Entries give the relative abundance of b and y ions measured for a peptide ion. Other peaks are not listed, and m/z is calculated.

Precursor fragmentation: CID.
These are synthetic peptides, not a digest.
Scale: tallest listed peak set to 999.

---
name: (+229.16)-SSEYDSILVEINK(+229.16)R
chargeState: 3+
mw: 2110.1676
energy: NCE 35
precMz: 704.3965
peak_mz: [1465.762,1352.678,1300.815,1223.636,1124.567,1100.699,1011.483,987.615,969.035,898.399,888.546,854.478,811.367,789.956,759.504,696.340,650.911,646.420,607.395,550.853,533.277,532.377,494.311,444.777,404.234,380.256,323.714,317.202]
RelativeIntensity: [10,80,20,60,130,110,250,170,320,500,190,80,529,240,110,20,999,90,40,120,170,40,60,20,30,310,10,30]
ann: ["b11","b10","y9","b9","b8","y7","b7","y6","b13²⁺","b6","y5","y12²⁺","b5","y11²⁺","y4","b4","y9²⁺","y3","y8²⁺","y7²⁺","b3","y2","y6²⁺","y5²⁺","b2","y4²⁺","y3²⁺","b1"]

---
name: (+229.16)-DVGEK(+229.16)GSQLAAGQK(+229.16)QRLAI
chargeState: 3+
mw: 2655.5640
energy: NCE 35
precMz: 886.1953
peak_mz: [1514.858,1443.821,1397.879,1372.784,1284.795,1259.700,1213.758,1171.181,1156.694,1142.721,1131.641,1107.160,1093.131,1085.699,1078.649,1029.102,1014.128,987.588,957.641,850.473,835.499,806.988,786.443,763.472,757.933,722.414,699.443,686.895,642.901,630.330,607.383,600.383,571.864,566.324,522.808,501.287,494.297,472.324,444.266,345.197]
RelativeIntensity: [45,45,91,45,272,45,636,91,908,363,45,590,182,91,500,182,727,91,182,182,227,136,136,91,409,727,91,500,91,999,136,91,91,136,45,45,91,45,136,272]
ann: ["b11","b10","y11","b9","y10","b8","y9","b16²⁺","y18²⁺","y8","b7","y17²⁺","b15²⁺","y7","y16²⁺","b14²⁺","y15²⁺","b5","y6","b13²⁺","y14²⁺","y13²⁺","b12²⁺","y12²⁺","b11²⁺","b10²⁺","y11²⁺","b9²⁺","y10²⁺","b4","y9²⁺","y5","y8²⁺","b7²⁺","b6²⁺","b3","b5²⁺","y4","b2","b1"]

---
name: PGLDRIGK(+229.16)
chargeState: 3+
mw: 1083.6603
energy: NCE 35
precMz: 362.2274
peak_mz: [546.381,494.311,465.800,433.297,409.258,383.193,376.276,351.745,326.692,270.150,268.166,155.081]
RelativeIntensity: [29,999,838,73,264,44,15,220,15,73,15,88]
ann: ["y3","y7²⁺","y6²⁺","y2","y5²⁺","b4","y1","y4²⁺","b6²⁺","b5²⁺","b3","b2"]

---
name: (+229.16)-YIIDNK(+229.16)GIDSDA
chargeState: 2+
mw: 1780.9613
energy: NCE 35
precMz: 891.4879
peak_mz: [1389.742,1276.658,1205.729,1163.574,1048.547,934.504,848.472,846.964,789.451,745.935,734.429,688.421,631.879,619.402,603.368,506.318,393.234]
RelativeIntensity: [50,60,10,70,330,20,50,999,60,769,450,130,70,60,60,90,80]
ann: ["y11","y10","b6","y9","y8","y7","b5","b11²⁺","b10²⁺","b9²⁺","b4","b8²⁺","b7²⁺","b3","b6²⁺","b2","b1"]

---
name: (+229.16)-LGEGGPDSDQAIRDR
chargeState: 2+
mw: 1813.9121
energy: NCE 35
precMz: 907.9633
peak_mz: [1640.808,1525.781,1369.680,1286.608,1256.596,1229.587,1185.558,1172.565,1057.500,960.486,942.473,873.454,855.441,820.908,763.394,758.427,740.414,736.840,643.361,586.340,529.318,480.746,400.276,343.254,290.146]
RelativeIntensity: [450,30,30,100,20,10,30,10,789,390,330,30,999,789,20,350,340,30,90,40,230,10,40,40,10]
ann: ["b14","b13","b12","y12","b11","y11","b10","y10","b9","y8","b8","y7","b7","b14²⁺","b13²⁺","y6","b6","y14²⁺","b5","b4","b3","y8²⁺","b2","b1","y2"]

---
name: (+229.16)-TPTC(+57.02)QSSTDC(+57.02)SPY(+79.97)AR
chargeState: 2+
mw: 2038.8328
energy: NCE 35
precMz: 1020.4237
peak_mz: [1865.728,1709.630,1612.577,1551.662,1511.529,1454.609,1367.577,1223.440,1207.546,1136.408,1092.519,1049.376,991.472,948.328,904.440,855.318,833.301,817.408,806.792,756.268,689.349,673.271,586.238,568.708,529.318,525.192,428.271,331.218]
RelativeIntensity: [80,300,90,10,20,170,90,170,999,130,110,60,160,150,180,170,230,320,40,30,110,140,240,20,50,10,30,180]
ann: ["b14","y14","y13","b12","y12","b11","b10","y10","b9","y9","b8","y8","b7","y7","b6","y14²⁺","y6","b5","y13²⁺","y12²⁺","b4","y5","y4","y9²⁺","b3","y8²⁺","b2","b1"]

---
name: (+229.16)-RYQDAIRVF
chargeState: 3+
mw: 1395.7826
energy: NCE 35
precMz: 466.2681
peak_mz: [1011.526,848.462,720.404,677.393,616.359,605.377,566.825,549.335,534.340,488.774,432.232,424.735,421.256,396.714,386.271,360.706,339.200,303.192,275.171,267.674,265.155,193.639,166.086]
RelativeIntensity: [20,20,150,10,50,539,50,130,260,120,190,60,180,999,10,220,70,30,40,10,40,50,80]
ann: ["y8","y7","y6","b3","b8²⁺","y5","b7²⁺","b2","y4","b6²⁺","b5²⁺","y7²⁺","y3","b4²⁺","b1","y6²⁺","b3²⁺","y5²⁺","b2²⁺","y4²⁺","y2","b1²⁺","y1"]

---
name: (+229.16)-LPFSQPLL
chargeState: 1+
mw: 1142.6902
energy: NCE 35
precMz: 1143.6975
peak_mz: [1012.603,899.519,802.466,801.451,674.407,587.375,557.329,440.307,343.254,342.239]
RelativeIntensity: [440,60,569,999,260,120,30,20,90,20]
ann: ["b7","b6","b5","y7","b4","b3","y5","b2","b1","y3"]

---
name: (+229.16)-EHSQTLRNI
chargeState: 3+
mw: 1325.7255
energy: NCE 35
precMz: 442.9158
peak_mz: [831.468,744.436,616.378,598.323,583.304,541.301,515.330,496.272,484.767,463.251,416.238,406.709,402.246,372.722,359.213,356.185,308.692,292.156,258.169,248.639,246.145]
RelativeIntensity: [87,217,999,261,152,130,326,890,22,22,195,456,174,65,174,500,43,478,43,304,22]
ann: ["y7","y6","y5","b8²⁺","b3","b7²⁺","y4","b2","y8²⁺","b6²⁺","y7²⁺","b5²⁺","y3","y6²⁺","b1","b4²⁺","y5²⁺","b3²⁺","y4²⁺","b2²⁺","y2"]

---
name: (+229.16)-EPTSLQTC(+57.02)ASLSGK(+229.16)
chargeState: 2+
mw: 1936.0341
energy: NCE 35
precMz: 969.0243
peak_mz: [1578.836,1561.773,1504.751,1481.783,1417.719,1380.735,1304.635,1293.703,1217.603,1180.619,1146.566,1052.561,986.536,951.513,885.488,791.482,789.922,757.429,741.395,720.445,690.871,644.345,633.413,590.813,557.313,526.784,520.329,476.260,456.266,433.297,376.276,359.213]
RelativeIntensity: [999,80,110,40,120,170,180,210,190,470,140,659,140,559,420,380,410,300,10,470,10,280,210,10,110,80,430,10,30,250,180,629]
ann: ["y13","b13","b12","y12","b11","y11","b10","y10","b9","y9","b8","y8","b7","y7","b6","y6","y13²⁺","b5","y12²⁺","y5","y11²⁺","b4","y4","y9²⁺","b3","y8²⁺","y3","y7²⁺","b2","y2","y1","b1"]

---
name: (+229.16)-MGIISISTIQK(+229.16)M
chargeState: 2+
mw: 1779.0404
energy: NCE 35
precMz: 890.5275
peak_mz: [1419.844,1362.823,1273.739,1249.739,1145.680,1136.655,1049.623,1032.596,936.539,931.548,849.507,844.516,816.002,748.459,731.432,644.400,635.375,531.316,507.316,468.773,418.232,361.211]
RelativeIntensity: [220,50,130,529,80,719,260,70,669,180,210,280,999,190,420,500,300,629,200,10,330,140]
ann: ["y11","y10","b10","y9","b9","y8","y7","b8","y6","b7","y5","b6","b11²⁺","y4","b5","b4","y3","b3","y2","y6²⁺","b2","b1"]